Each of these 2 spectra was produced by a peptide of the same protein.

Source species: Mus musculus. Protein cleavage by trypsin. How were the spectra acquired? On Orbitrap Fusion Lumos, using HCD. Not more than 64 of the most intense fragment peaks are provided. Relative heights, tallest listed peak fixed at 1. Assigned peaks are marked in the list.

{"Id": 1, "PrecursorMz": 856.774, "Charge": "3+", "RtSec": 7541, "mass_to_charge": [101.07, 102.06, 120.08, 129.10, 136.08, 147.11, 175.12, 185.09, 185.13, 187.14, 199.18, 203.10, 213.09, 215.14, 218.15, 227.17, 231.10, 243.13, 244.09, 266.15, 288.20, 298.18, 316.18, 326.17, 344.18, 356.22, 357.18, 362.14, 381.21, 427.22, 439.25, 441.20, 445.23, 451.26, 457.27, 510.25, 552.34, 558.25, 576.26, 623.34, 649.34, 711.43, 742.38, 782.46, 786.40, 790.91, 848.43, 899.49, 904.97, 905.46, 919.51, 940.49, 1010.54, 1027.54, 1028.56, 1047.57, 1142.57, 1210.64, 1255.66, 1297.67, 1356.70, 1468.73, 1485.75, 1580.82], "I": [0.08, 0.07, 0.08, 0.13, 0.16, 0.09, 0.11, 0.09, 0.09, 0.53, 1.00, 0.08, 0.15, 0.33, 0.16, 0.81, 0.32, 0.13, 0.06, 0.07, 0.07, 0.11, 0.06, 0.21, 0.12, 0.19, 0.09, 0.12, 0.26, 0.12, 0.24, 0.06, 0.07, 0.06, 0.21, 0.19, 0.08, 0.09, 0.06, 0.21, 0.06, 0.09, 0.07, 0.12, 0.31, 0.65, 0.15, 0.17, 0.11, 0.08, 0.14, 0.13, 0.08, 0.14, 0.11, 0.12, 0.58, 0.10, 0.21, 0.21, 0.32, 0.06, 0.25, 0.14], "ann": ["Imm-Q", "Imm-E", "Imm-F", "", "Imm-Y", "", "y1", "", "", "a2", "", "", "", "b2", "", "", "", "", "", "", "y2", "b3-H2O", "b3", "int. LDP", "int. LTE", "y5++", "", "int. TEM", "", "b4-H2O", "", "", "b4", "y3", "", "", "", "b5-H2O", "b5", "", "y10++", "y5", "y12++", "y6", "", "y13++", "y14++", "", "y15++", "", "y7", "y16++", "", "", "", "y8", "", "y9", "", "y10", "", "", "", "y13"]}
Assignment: TLTEMLALDPSVSYQHAFLYIR (0.99)

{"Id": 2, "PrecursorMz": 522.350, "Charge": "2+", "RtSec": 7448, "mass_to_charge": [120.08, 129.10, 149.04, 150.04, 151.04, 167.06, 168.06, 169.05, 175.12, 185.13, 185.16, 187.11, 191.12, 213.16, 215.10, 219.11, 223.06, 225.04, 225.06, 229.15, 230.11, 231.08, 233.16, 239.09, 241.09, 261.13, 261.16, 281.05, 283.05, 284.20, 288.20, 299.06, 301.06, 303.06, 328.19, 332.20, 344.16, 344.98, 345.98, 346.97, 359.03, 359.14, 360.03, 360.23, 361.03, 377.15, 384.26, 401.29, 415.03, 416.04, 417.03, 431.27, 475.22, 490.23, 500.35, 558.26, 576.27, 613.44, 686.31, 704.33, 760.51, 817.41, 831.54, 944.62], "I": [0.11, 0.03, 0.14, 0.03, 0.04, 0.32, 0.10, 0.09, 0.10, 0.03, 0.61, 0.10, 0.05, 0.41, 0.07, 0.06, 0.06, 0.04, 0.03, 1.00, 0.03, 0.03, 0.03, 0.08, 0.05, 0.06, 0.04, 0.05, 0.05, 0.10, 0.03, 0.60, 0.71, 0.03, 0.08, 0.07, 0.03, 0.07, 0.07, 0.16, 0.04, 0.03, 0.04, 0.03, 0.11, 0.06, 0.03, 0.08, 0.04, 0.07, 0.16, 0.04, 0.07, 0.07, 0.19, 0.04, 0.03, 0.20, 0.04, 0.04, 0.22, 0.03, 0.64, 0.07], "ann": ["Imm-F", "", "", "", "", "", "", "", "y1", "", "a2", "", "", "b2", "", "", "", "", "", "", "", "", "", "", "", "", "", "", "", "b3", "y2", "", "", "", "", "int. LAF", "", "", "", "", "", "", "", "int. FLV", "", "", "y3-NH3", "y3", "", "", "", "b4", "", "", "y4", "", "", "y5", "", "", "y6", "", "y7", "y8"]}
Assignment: VLAFLVLIR (0.99)

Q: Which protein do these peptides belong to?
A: Nucleolar complex protein 2 homolog (Noc2l, Q9WV70).

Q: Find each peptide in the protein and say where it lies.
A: VLAFLVLIR (312-320), TLTEMLALDPSVSYQHAFLYIR (362-383).

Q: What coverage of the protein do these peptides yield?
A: Of the 747 residues in the protein, the peptides cover 31, or 4%.